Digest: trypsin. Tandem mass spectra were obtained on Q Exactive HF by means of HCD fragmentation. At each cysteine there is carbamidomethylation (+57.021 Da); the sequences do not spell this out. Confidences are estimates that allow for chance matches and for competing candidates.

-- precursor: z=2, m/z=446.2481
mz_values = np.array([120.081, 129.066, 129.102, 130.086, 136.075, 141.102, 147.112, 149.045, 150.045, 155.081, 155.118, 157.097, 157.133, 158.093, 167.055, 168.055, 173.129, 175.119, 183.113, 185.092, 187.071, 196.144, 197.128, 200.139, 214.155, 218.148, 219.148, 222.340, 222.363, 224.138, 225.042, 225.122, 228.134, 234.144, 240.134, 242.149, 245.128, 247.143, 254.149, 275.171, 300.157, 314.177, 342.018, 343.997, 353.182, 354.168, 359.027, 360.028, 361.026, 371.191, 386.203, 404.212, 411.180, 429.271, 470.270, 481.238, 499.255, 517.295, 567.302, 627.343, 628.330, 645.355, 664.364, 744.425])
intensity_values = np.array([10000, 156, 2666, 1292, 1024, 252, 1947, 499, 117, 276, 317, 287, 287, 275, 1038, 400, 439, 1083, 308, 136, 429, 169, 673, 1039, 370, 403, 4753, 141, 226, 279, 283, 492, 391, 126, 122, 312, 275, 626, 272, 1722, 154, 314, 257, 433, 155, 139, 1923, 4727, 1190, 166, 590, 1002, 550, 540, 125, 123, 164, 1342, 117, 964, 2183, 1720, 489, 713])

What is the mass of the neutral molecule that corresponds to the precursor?
Taking the proton mass 1.00728 off the m/z and then multiplying by 2 gives 890.482 Da.

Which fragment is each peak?
147.112  y1 +K
218.148  y2 +A
275.171  y3 +G
404.212  y4 +E
517.295  y5 +L
645.355  y6 +Q
744.425  y7 +V
247.143  b2 +FV
129.102  y1-H2O
130.086  y1-NH3
200.139  y2-H2O
386.203  y4-H2O
627.343  y6-H2O
628.330  y6-NH3
314.177  y6-H2O²⁺
470.270  b4-H2O
219.148  a2
129.066  GA internal
187.071  EG internal
214.155  QL-CO internal
228.134  VQ internal
242.149  QL internal
300.157  LEG internal
353.182  QLE-H2O internal
371.191  QLE internal
120.081  Imm-F

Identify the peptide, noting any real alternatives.
FVQLEGAK
Conf.: very high, 99%
Next best: -

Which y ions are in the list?
y1, y2, y3, y4, y5, y6 and y7.

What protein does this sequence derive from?
Nucleolar complex protein 4 homolog (Noc4l, Q8BHY2), residues 125 to 132.

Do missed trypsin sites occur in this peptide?
No, none.

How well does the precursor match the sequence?
The expected m/z is 446.2504, making the error -5.1 ppm.